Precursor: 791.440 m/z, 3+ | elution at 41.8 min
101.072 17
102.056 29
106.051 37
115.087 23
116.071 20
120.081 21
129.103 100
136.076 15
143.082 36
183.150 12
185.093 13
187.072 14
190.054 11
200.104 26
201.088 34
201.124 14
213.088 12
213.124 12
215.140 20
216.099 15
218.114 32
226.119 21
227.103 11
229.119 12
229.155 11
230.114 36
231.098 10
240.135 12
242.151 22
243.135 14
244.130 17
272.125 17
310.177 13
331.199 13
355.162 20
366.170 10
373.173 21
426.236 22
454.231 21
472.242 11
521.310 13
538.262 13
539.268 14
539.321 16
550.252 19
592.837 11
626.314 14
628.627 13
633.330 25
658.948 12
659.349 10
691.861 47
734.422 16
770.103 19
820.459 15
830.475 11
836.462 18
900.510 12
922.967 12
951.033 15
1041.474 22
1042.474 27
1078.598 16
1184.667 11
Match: AAETVTKGGIM(ox)LPEKSQGKVLQA
Posterior probability: 0.90
Mods: oxidation on M11
Theoretical neutral mass: 2371.2781 Da
Matched intensity: 34%
Backbone bonds with an ion: 10 of 22
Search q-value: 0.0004
Order not fixed by the main ion series: G8-L12, P13-K15, S16-V20, Q22-A23
Assigned peaks: 218.11 [y2] | 331.20 [y3] | 830.48 [y8] | 1184.67 [y11] | 592.84 [y11++] | 836.46 [y16++] | 900.51 [y17++] | 951.03 [y18++] | 143.08 [b2] | 272.13 [b3] | 373.17 [b4] | 472.24 [b5] | 200.10 [y2-H2O] | 201.09 [y2-NH3] | 355.16 [b4-H2O] | 454.23 [b5-H2O] | 115.09 [a2] | 244.13 [a3] | 770.10 [precursor-CH4SO+++] | 101.07 [imm Q] | 102.06 [imm E]

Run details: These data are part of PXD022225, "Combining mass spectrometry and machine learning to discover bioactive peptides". The specimen is from Mus musculus. Conditions of this sample: material: brain; strain: C57BL/KS; genotype: Lepr db/+; health: lean control; time: age 15 weeks. Take into account that no protease digestion was applied to these peptides. MS/MS fragmentation: HCD.